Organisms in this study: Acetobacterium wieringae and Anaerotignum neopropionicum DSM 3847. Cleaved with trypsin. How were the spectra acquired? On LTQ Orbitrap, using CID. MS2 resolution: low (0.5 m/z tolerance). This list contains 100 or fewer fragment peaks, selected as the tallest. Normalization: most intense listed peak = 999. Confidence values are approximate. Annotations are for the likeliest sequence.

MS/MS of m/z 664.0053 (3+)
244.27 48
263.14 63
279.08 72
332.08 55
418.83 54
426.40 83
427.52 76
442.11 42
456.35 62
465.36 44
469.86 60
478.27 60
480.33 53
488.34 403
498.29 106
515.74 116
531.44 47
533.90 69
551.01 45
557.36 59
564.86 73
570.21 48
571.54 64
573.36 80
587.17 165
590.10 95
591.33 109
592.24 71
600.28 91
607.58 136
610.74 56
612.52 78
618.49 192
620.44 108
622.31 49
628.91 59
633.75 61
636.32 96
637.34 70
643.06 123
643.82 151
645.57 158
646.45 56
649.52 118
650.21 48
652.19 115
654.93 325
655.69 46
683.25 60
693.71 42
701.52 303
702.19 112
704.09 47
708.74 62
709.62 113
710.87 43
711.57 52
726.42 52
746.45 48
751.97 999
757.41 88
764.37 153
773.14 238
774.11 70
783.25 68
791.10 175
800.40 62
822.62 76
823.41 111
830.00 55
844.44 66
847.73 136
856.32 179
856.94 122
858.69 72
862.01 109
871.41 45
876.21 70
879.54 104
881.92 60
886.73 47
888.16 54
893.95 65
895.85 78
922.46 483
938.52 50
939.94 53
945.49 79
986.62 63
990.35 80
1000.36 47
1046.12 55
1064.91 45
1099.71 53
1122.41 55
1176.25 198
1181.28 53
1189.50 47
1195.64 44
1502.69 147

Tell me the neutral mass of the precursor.
The calculation (m/z − 1.00728) × 3 returns 1988.994 Da.

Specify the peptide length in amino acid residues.
19 residues in total.

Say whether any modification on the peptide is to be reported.
Modifications to report: none.

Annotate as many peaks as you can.
488.34 y4; 701.52 y6; 1000.36 y9; 564.86 y10(2+); 600.28 y11(2+); 881.92 y16(2+); 791.10 b8; 990.35 b10; 1176.25 b12; 645.57 b13(2+); 1502.69 b15; 751.97 b15(2+); 800.40 b16(2+); 922.46 b18(2+); 683.25 y6-H2O; 591.33 y11-H2O(2+); 773.14 b8-H2O; 636.32 b13-H2O(2+); 856.94 b17-H2O(2+); 587.17 y5 or b6; 702.19 b14(2+) or y13(2+); 774.11 b8-H2O isotope

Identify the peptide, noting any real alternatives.
IGGPMMGFAQADLNVPMLK
Certainty: confident

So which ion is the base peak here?
At m/z 751.97: b15(2+), corresponding to the first 15 residues (IGGPMMGFAQADLNV), charge 2+.

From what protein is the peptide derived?
Ion-translocating oxidoreductase complex subunit C (rsxC, A0ABY6HF25, Acetobacterium wieringae), residues 548 to 566; the same sequence is also encoded elsewhere (other genes: 1).

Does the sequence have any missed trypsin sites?
Zero missed sites.